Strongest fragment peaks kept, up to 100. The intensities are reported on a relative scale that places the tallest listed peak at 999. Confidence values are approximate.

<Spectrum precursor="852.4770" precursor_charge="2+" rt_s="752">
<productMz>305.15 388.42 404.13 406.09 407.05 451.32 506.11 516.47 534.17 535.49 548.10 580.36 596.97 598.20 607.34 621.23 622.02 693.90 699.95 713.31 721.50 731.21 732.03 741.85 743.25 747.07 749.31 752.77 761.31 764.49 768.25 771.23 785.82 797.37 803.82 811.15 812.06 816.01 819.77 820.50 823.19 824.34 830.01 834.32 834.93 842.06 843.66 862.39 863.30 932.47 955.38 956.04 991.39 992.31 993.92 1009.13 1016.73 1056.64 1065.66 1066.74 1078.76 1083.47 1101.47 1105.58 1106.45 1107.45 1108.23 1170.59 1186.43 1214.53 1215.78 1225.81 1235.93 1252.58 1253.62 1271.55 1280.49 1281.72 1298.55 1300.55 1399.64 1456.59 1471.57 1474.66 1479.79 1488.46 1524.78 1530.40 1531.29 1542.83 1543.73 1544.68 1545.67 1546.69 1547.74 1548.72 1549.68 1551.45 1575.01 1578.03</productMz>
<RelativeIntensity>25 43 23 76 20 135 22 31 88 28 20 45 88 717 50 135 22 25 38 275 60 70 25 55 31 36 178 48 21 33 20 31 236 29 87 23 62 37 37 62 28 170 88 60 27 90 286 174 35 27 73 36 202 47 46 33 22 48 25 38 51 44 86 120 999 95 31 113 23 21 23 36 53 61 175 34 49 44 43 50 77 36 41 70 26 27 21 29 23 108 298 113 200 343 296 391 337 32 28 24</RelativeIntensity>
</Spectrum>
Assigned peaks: 1106.45 = b7, 598.20 = y2, 843.66 = parent-H2O++, 713.31 = y3, 991.39 = b6, 749.31 = b4, 1253.62 = b8, 862.39 = b5, 824.34 = y4-H2O, 451.32 = y1, 621.23 = b3, 1170.59 = y7, 1107.45 = b7 isotope, 842.06 = y4, 534.17 = b2, 406.09 = b1, 955.38 = y5, 731.21 = b4-H2O, 1280.49 = y8-H2O, 992.31 = b6 isotope, 580.36 = y2-H2O, 1083.47 = y6, 1298.55 = y8, 863.30 = b5 isotope, 732.03 = b4-H2O isotope, 506.11 = a2, 407.05 = b1 isotope
Peptide matches:
* (itraq8)-TQSQIEDFK(itraq8): secure, 99%
Chemical formula: C61[13C]14H122N18[15N]2O24; Backbone bonds with an ion: 8 of 8; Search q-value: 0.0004; Measured neutral mass: 1702.939 Da; Order not fixed by the main ion series: none

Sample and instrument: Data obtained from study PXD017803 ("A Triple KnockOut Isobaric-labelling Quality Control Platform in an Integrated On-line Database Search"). Sample source (organism): Saccharomyces cerevisiae. The study presents a quality control platform for isobaric-tag (TMTpro) quantification built on a Triple Knock-Out yeast digest standard, in which knockout channels reveal ratio compression from ion interference. Labelled standard digests are acquired with different acquisition methods to compare interference and instrument performance. Enzyme: trypsin. Note that fragmentation was by CID. Fragment tolerance: 0.5 m/z.